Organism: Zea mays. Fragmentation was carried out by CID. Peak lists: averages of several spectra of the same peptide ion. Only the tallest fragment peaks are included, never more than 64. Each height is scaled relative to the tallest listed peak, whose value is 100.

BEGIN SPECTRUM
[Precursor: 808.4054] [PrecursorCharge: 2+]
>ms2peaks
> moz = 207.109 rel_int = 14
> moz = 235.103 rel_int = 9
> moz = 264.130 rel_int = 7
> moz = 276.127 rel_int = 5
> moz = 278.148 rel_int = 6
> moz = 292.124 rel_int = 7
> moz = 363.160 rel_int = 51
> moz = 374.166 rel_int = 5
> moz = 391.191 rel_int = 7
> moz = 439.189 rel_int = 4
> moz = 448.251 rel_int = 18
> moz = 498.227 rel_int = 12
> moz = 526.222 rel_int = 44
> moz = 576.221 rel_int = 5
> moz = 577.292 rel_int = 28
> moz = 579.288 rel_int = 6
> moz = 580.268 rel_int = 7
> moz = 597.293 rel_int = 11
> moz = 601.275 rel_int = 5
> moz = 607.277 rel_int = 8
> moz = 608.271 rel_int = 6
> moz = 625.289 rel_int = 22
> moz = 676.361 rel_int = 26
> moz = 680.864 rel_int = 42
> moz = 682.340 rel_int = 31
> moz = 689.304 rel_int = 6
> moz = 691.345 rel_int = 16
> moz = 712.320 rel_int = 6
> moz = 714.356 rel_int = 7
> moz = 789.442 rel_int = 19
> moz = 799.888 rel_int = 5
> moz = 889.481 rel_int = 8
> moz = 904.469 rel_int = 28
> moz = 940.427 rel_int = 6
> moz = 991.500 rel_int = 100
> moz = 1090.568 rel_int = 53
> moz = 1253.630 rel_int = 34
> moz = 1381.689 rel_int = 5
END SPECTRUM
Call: SFQYVSDLVEGLMK (99%)
Modified residues: none
Molecular formula: C73H114N16O23S
Calculated mass: 1614.7963 Da
Bonds covered: 10 of 13
Assigned peaks:
y(2) 278.148
y(4) 448.251
y(5) 577.292
y(6) 676.361
y(7) 789.442
y(8) 904.469
y(9) 991.500
y(10) 1090.568
y(11) 1253.630
y(12) 1381.689
y(12)^2 691.345
b(2) 235.103
b(3) 363.160
b(4) 526.222
b(5) 625.289
b(6) 712.320
b(8) 940.427
y(12)-H2O^2 682.340
b(5)-H2O 607.277
a(2) 207.109
a(4) 498.227
a(5) 597.293
precursor-NH3^2 799.888
int. QY-CO 264.130
int. FQ 276.127
int. QY 292.124
int. QYV 391.191
int. FQY 439.189
b(5)-H2O isotope 608.271